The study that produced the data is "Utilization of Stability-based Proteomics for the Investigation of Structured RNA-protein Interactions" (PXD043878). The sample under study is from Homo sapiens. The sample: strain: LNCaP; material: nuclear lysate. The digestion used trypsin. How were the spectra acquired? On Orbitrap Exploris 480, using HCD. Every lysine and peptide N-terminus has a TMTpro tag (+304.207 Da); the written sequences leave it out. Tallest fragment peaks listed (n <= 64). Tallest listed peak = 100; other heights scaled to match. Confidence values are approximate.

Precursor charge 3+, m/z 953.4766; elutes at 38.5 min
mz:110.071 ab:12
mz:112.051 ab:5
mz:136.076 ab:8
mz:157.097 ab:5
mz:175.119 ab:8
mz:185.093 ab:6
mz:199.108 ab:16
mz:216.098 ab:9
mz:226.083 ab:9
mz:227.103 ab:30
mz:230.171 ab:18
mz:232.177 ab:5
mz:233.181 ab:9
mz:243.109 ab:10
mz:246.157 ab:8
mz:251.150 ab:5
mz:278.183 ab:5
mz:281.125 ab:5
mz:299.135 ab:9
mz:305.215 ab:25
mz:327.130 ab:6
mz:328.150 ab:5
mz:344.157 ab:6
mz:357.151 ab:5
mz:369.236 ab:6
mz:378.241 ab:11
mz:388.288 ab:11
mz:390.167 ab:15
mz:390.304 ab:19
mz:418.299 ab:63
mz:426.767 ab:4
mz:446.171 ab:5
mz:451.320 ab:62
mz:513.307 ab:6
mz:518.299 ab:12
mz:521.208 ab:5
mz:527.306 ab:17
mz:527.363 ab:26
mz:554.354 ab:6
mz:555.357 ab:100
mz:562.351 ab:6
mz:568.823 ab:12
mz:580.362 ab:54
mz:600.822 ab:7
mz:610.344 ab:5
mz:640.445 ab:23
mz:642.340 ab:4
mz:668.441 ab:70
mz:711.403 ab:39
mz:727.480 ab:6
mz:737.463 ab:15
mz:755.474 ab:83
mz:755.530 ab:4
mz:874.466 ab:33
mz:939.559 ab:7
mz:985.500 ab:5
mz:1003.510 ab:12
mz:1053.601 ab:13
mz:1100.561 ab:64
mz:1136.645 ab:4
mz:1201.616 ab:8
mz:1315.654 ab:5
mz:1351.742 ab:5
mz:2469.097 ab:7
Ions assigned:
m/z 555.357: b2
m/z 755.474: b4
m/z 668.441: b3
m/z 1100.561: y6
m/z 418.299: b1
m/z 451.320: y1
m/z 580.362: y2
m/z 711.403: y3
m/z 874.466: y4
m/z 227.103: internal PE
m/z 527.363: a2
m/z 305.215: tag ion
m/z 640.445: a3
m/z 390.304: a1
m/z 527.306: b7^2
m/z 199.108: internal TP
m/z 390.167: internal PEY
m/z 737.463: b4-H2O
m/z 1053.601: b7
m/z 1003.510: y5
m/z 518.299: b7-H2O^2
m/z 110.071: imm(H)
m/z 378.241: b4^2
m/z 243.109: internal NQ
m/z 299.135: internal PSN
m/z 216.098: internal TN
m/z 1201.616: y7
m/z 136.076: imm(Y)
m/z 600.822: b8^2
m/z 939.559: b6
m/z 562.351: y2-H2O
m/z 185.093: internal SP
m/z 369.236: b4-H2O^2
m/z 344.157: internal TNQ
m/z 727.480: a4
m/z 281.125: internal PSN-H2O
m/z 328.150: internal TPE
m/z 446.171: internal PSNM(ox)
m/z 251.150: internal HI
m/z 278.183: b2^2
m/z 521.208: internal PEYM
m/z 985.500: y5-H2O
m/z 157.097: internal SP-CO
m/z 1315.654: y8
m/z 357.151: internal NQN
m/z 642.340: b9-H2O^2
m/z 426.767: b5^2
m/z 1136.645: b8-CH4SO
Candidates: {"LHISPSNM(ox)TNQNTPEYMEK": "99%"}
PTMs: oxidation on M8
Calculated monoisotopic mass: 2857.4236 Da
Precursor mass error: -5.5 ppm
Explained intensity: 89%
Protein: Histone deacetylase 2 (HDAC2, Q92769)
Location: 344-362
Observed mass: 2857.408 Da
Residues whose order the peaks leave open: T9-Q11